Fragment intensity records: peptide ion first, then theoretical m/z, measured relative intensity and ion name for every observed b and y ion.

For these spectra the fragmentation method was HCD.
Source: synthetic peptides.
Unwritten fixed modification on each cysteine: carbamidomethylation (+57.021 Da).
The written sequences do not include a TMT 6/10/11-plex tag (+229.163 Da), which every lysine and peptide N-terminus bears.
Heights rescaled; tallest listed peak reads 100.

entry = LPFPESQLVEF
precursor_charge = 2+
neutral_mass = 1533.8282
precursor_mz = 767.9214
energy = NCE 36
m/z (Th);Height;Ion
166.086;11;y1
295.129;2;y2
343.254;16;b1
440.307;4;b2
587.375;100;b3
813.471;32;b5
900.503;14;b6
1028.561;51;b7
1141.646;16;b8
1240.714;3;b9
END

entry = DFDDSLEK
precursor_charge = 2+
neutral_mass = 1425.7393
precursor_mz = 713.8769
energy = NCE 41
m/z (Th);Height;Ion
345.197;83;b1
376.276;55;y1
492.266;16;b2
505.318;28;y2
607.292;58;b3
618.402;11;y3
705.434;37;y4
722.319;100;b4
809.352;44;b5
820.461;17;y5
922.436;14;b6
935.488;7;y6
1051.478;15;b7
1082.557;9;y7
END

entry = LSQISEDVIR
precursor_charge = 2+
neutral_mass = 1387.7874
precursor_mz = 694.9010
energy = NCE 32
m/z (Th);Height;Ion
175.119;58;y1
288.203;7;y2
343.254;38;b1
387.271;86;y3
430.286;15;b2
502.298;23;y4
558.345;32;b3
631.341;3;y5
671.429;30;b4
718.373;15;y6
758.461;12;b5
831.457;14;y7
887.504;16;b6
959.516;10;y8
1002.531;100;b7
1046.548;58;y9
1101.599;34;b8
1214.683;18;b9
END

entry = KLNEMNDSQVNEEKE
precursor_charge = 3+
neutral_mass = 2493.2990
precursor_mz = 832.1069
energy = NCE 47
m/z (Th);Height;Ion
148.060;4;y1
294.218;38;b1++
350.760;26;b2++
407.781;81;b3++
472.302;100;b4++
505.318;65;y2
537.823;22;b5++
587.428;66;b1
594.844;23;b6++
634.361;32;y3
652.358;67;b7++
695.874;14;b8++
700.512;13;b2
763.404;15;y4
814.555;24;b3
877.446;20;y5
943.598;19;b4
976.515;8;y6
1188.681;4;b6
1303.708;10;b7
END

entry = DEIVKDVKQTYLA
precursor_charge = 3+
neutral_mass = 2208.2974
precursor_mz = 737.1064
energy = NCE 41
m/z (Th);Height;Ion
203.139;10;y2
345.197;67;b1
474.240;74;b2
522.329;16;b5++
579.842;100;b6++
587.324;50;b3
629.376;21;b7++
686.392;31;b4
762.464;5;y9++
808.005;6;b8++
868.540;5;y11++
872.035;4;b9++
952.567;12;y6
1051.635;9;y7
1158.677;13;b6
1166.662;6;y8
END

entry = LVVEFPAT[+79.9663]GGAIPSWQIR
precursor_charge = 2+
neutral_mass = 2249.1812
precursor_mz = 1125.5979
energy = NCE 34
m/z (Th);Height;Ion
175.119;14;y1
288.203;4;y2
343.254;64;b1
416.262;5;y3
442.323;66;b2
541.391;44;b3
602.341;5;y4
670.434;100;b4
689.373;3;y5
786.426;46;y6
817.502;73;b5
899.510;7;y7
914.555;4;b6
970.547;3;y8
985.592;8;b7
1027.568;5;y9
1084.590;45;y10
1433.694;6;y13
1464.770;5;b12
END

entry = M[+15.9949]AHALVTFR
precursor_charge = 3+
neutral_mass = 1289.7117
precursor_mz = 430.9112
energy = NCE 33
m/z (Th);Height;Ion
175.119;18;y1
261.655;19;y4++
293.154;100;b3++
322.187;7;y2
328.673;43;b4++
353.716;4;y6++
377.206;9;b1
385.215;7;b5++
422.245;4;y7++
423.235;40;y3
434.749;3;b6++
448.243;19;b2
457.764;4;y8++
522.303;69;y4
585.302;8;b3
635.388;50;y5
656.339;3;b4
706.425;36;y6
END

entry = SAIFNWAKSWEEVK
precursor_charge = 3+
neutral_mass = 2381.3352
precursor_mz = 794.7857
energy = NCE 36
m/z (Th);Height;Ion
317.202;34;b1
376.276;100;y1
388.239;49;b2
475.344;36;y2
501.323;55;b3
604.387;40;y3
648.392;30;b4
682.403;27;y7++
688.908;59;b8++
717.922;25;y8++
732.424;30;b9++
733.429;40;y4
762.435;73;b5
810.961;19;y9++
825.464;17;b10++
867.983;17;y10++
889.985;33;b11++
919.509;35;y5
941.517;45;y11++
948.514;27;b6
954.506;41;b12++
998.059;14;y12++
1004.041;20;b13++
1006.541;57;y6
1019.551;18;b7
1033.577;17;y13++
1363.799;7;y7
1376.809;6;b8
1434.836;21;y8
END

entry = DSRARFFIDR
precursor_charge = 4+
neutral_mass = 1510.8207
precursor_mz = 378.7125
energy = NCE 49
m/z (Th);Height;Ion
175.119;100;y1
202.119;3;y3++
272.494;2;b5+++
290.146;31;y2
294.669;15;b3++
330.187;3;b4++
345.197;51;b1
403.230;19;y3
408.238;1;b5++
432.229;5;b2
462.756;3;y7++
550.298;8;y4
555.306;1;b7++
659.367;3;b4
697.367;4;y5
END

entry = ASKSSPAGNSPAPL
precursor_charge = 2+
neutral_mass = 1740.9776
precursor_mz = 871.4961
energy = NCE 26
m/z (Th);Height;Ion
229.155;26;y2
301.207;1;b1
397.245;9;y4
484.277;3;y5
544.329;2;b7++
572.840;1;b8++
629.861;6;b9++
673.377;26;b10++
721.904;2;b11++
745.497;1;b3
757.422;100;b12++
805.949;2;b13++
823.431;3;y9
919.561;4;b5
1087.651;3;b7
1258.716;2;b9
1345.748;6;b10
1513.838;3;b12
END

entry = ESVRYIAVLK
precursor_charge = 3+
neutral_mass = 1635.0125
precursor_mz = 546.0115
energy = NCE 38
m/z (Th);Height;Ion
351.211;56;b4++
359.213;14;b1
376.276;83;y1
432.742;16;b5++
446.245;20;b2
489.285;11;b6++
489.360;100;y2
524.803;26;b7++
545.313;22;b3
574.337;22;b8++
588.428;55;y3
595.895;7;y8++
630.879;20;b9++
639.411;35;y9++
659.465;76;y4
772.549;17;y5
935.613;17;y6
1048.599;6;b7
1147.667;7;b8
1260.751;8;b9
END

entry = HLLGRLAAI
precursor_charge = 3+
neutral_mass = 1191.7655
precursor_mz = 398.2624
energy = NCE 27
m/z (Th);Height;Ion
132.102;21;y1
184.118;7;b1++
203.139;8;y2
240.660;6;b2++
297.202;3;b3++
357.237;1;y7++
367.229;59;b1
403.764;7;b5++
460.306;6;b6++
480.313;30;b2
495.824;58;b7++
531.343;100;b8++
593.397;3;b3
600.383;51;y6
713.467;29;y7
826.551;2;y8
END

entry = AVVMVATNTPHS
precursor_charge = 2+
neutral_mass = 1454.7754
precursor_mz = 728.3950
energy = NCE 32
m/z (Th);Height;Ion
243.109;34;y2
301.207;17;b1
340.162;100;y3
400.276;26;b2
441.209;5;y4
499.344;41;b3
555.252;4;y5
630.385;76;b4
656.300;6;y6
675.874;28;b11++
727.337;7;y7
729.453;96;b5
800.490;86;b6
826.405;4;y8
901.538;47;b7
957.446;4;y9
1015.581;42;b8
1056.514;4;y10
1116.628;70;b9
1155.583;3;y11
END